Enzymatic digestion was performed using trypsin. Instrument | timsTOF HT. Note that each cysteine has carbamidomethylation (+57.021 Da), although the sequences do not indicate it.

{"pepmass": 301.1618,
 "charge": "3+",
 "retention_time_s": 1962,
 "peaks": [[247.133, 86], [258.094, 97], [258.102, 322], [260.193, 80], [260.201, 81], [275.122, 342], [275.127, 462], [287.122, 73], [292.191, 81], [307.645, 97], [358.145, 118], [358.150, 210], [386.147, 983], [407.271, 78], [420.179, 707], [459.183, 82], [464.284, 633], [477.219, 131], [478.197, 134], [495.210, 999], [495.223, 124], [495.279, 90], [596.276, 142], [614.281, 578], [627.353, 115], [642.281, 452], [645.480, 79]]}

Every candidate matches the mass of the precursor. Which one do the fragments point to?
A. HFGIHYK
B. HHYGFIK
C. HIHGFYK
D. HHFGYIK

Option: B; peptide: HHYGFIK.

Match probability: 95%
Peak labels: 260.193: y2, 407.271: y3, 464.284: y4, 627.353: y5, 275.127: b2, 495.210: b4, 642.281: b5, 420.179: b3-H2O, 247.133: a2, 614.281: a5, 358.150: internal-HYG